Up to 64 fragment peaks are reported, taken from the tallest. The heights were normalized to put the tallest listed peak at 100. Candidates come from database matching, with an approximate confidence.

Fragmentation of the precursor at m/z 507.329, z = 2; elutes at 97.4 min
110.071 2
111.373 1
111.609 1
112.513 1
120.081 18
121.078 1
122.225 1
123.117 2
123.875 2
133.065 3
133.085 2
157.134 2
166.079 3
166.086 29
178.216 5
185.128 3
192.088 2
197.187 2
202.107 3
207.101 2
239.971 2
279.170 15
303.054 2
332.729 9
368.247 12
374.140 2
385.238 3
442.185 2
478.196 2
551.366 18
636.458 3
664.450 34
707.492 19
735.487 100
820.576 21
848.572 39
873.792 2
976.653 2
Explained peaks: y1 at 166.086, y2 at 279.170, b5 at 551.366, b6 at 664.450, b6 2+ at 332.729, b7 at 735.487, b7 2+ at 368.247, b8 at 848.572, a6 at 636.458, a7 at 707.492, a8 at 820.576, internal LA-CO at 157.134, internal LA at 185.128, immonium F at 120.081
Top candidate: RPLALLALF
Reliability: 0.98
Mods: none
Calculated monoisotopic mass: 1012.6433 Da
Backbone bonds with an ion: 4 of 8
Organism: Homo sapiens
Observed mass: 1012.643 Da
Stretches of unproven order: R1-L5

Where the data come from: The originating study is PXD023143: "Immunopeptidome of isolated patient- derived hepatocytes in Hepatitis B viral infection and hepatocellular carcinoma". Sampled organism(s): Homo sapiens. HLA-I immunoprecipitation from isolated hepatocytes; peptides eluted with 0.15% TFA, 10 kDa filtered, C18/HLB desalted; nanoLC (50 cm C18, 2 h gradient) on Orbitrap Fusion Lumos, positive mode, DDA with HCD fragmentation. Sample details: extract: HLA-I bound peptides (immunoprecipitation). Prep note: protease digestion skipped. Tandem mass spectra were obtained on Orbitrap Fusion Lumos by means of HCD fragmentation.